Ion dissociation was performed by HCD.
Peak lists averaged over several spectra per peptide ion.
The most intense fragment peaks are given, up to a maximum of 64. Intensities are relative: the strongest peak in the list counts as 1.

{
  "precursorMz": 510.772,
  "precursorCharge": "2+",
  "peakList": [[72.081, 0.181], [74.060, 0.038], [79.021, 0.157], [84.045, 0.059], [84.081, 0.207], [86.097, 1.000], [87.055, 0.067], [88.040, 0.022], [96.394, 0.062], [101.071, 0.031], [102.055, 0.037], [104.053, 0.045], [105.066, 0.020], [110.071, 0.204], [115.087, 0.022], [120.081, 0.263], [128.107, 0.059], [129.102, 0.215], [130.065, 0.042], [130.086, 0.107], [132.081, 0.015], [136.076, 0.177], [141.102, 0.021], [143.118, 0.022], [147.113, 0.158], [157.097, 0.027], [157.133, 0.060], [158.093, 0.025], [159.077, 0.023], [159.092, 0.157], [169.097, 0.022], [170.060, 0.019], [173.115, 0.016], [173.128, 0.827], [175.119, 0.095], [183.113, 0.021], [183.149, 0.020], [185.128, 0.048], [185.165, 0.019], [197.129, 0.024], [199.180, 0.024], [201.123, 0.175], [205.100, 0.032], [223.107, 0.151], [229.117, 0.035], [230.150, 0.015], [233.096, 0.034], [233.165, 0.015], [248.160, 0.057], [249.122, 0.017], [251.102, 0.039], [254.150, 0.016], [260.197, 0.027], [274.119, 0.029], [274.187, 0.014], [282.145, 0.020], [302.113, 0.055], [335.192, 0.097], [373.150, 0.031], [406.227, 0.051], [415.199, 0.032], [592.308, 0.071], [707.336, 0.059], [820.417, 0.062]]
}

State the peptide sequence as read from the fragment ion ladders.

For the precursor at m/z 510.772 in charge state 2+, the neutral mass is 1019.529 Da.

The y series goes from the C-terminus, and its starting value is water plus a proton (19.018):
y1 147.113: +128.095 = K
y2 248.160: +101.047 = T
y3 335.192: +87.032 = S
y4 406.227: +71.035 = A
y5 592.308: +186.081 = W
y6 707.336: +115.028 = D
y7 820.417: +113.081 = L/I
Gap from the last y ion to MH+: 200.12 = possibly L/I + S, or T + V (order not shown)

Combined: [200.12 Da]LDWASTK. These steps give only the mass of each gap. I and L are not distinguished.

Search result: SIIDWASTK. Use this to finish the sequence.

SI accounts for the 200.12 gap (calc. 200.116).
The whole peptide comes to 1019.529 Da, against 1019.529 measured.

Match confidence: very high, 99%
What each peak is: 147.113 y_1, 248.160 y_2, 335.192 y_3, 406.227 y_4, 592.308 y_5, 707.336 y_6, 820.417 y_7, 201.123 b_2, 129.102 y_1-H2O, 130.086 y_1-NH3, 230.150 y_2-H2O, 183.113 b_2-H2O, 173.128 a_2, 159.077 int. AS, 229.117 int. ID, 274.119 int. DW-CO, 302.113 int. DW, 373.150 int. DWA, 415.199 int. IDW, 74.060 T immonium, 84.081 K-NH3 immonium, 86.097 L/I immonium, 88.040 D immonium, 159.092 W immonium